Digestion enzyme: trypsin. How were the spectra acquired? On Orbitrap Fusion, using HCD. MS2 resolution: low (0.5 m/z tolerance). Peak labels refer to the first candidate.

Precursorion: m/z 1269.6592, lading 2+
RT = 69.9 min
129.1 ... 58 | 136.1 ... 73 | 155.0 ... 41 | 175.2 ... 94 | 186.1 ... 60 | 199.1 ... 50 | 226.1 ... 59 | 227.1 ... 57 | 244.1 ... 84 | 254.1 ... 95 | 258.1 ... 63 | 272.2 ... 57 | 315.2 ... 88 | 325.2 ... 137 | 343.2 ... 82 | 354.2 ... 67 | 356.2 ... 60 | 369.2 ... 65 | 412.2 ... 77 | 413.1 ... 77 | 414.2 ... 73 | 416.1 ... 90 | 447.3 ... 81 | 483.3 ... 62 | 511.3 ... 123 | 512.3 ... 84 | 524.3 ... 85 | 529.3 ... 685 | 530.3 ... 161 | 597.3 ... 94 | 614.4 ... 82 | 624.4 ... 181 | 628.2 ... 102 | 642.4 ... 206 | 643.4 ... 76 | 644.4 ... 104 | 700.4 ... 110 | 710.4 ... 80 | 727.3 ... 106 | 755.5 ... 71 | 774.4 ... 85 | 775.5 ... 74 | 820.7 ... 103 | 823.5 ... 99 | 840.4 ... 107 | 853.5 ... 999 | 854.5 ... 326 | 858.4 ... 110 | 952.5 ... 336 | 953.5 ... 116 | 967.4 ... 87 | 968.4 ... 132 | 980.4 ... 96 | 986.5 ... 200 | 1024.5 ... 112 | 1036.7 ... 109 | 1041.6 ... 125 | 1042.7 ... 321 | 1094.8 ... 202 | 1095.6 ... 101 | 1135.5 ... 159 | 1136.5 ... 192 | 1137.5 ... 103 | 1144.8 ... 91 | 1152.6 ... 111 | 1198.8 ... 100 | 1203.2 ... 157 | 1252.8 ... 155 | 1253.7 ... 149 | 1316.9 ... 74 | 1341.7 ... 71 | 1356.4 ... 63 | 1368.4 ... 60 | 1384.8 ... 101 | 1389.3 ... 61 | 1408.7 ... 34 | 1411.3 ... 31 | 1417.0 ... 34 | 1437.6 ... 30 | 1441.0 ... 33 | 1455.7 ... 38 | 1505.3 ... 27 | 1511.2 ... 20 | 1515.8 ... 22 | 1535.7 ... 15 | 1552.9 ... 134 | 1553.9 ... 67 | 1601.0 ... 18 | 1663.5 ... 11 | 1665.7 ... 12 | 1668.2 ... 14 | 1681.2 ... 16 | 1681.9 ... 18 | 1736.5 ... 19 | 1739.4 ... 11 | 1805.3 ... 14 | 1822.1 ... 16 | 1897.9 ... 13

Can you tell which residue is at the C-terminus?
Lysine, symbol K.

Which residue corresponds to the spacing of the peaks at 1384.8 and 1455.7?
Gap 70.9: alanine (A), residue mass 71.0.

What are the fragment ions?
mz,ion
244.1,y2 +PK
628.2,y6
853.5,y8 +PQ
952.5,y9 +V
1152.6,y11 +TV
1253.7,y12 +T
1384.8,y13 +M
1455.7,y14 +A
1552.9,y15 +P
343.2,b3 +LTQ
642.4,b6 +ADI
858.4,b8 +SE
986.5,b9 +Q
129.1,y1-H2O
1135.5,y11-NH3
1437.6,y14-H2O
325.2,b3-H2O
624.4,b6-H2O
840.4,b8-H2O
968.4,b9-H2O
1136.5,b11-H2O
315.2,a3
614.4,a6
511.3,b5-H2O or y5-H2O
529.3,y5 or b5
643.4,b6 M+1
854.5,y8 M+1
953.5,y9 M+1
1553.9,y15 M+1

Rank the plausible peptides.
LTQADISEQPAMTTVVPQVPTSPK
P(correct): 99%

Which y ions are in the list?
y2, y6, y8, y9, y11, y12, y13, y14 and y15.